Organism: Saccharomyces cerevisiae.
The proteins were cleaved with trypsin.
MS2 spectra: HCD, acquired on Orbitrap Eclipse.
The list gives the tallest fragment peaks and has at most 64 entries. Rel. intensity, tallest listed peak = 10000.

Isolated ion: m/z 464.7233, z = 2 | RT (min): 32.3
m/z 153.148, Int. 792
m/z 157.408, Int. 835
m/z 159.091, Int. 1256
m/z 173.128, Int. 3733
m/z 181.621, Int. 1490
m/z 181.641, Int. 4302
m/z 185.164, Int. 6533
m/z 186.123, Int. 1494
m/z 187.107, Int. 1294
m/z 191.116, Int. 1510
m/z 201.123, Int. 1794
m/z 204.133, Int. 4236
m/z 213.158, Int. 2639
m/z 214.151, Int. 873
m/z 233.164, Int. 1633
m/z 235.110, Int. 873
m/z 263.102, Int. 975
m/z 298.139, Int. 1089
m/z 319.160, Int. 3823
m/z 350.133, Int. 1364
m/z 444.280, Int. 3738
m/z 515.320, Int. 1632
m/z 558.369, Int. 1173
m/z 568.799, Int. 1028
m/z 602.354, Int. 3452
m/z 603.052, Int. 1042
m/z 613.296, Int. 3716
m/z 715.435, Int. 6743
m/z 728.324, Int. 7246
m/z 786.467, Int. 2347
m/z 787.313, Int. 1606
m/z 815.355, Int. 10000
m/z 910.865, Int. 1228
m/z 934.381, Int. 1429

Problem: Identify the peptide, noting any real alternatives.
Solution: LSDFFDGK, 99%

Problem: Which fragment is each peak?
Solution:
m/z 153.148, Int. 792 [n/a]
m/z 157.408, Int. 835 [n/a]
m/z 159.091, Int. 1256 [n/a]
m/z 173.128, Int. 3733 [a2]
m/z 181.621, Int. 1490 [n/a]
m/z 181.641, Int. 4302 [n/a]
m/z 185.164, Int. 6533 [n/a]
m/z 186.123, Int. 1494 [y2-H2O]
m/z 187.107, Int. 1294 [y2-NH3]
m/z 191.116, Int. 1510 [n/a]
m/z 201.123, Int. 1794 [b2]
m/z 204.133, Int. 4236 [y2]
m/z 213.158, Int. 2639 [n/a]
m/z 214.151, Int. 873 [n/a]
m/z 233.164, Int. 1633 [n/a]
m/z 235.110, Int. 873 [n/a]
m/z 263.102, Int. 975 [int. DF]
m/z 298.139, Int. 1089 [b3-H2O]
m/z 319.160, Int. 3823 [y3]
m/z 350.133, Int. 1364 [int. SDF]
m/z 444.280, Int. 3738 [n/a]
m/z 515.320, Int. 1632 [n/a]
m/z 558.369, Int. 1173 [n/a]
m/z 568.799, Int. 1028 [n/a]
m/z 602.354, Int. 3452 [n/a]
m/z 603.052, Int. 1042 [n/a]
m/z 613.296, Int. 3716 [y5]
m/z 715.435, Int. 6743 [n/a]
m/z 728.324, Int. 7246 [y6]
m/z 786.467, Int. 2347 [n/a]
m/z 787.313, Int. 1606 [n/a]
m/z 815.355, Int. 10000 [y7]
m/z 910.865, Int. 1228 [n/a]
m/z 934.381, Int. 1429 [n/a]

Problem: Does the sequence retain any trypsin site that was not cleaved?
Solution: No, none.

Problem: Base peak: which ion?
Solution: The ion at m/z 815.355 is y7, corresponding to the last 7 residues (SDFFDGK), charge 1+.

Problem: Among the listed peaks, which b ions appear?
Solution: b2.

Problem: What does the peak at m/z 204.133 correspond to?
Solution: For m/z 204.133, the assignment is y2: the last 2 residues (GK), charge 1+.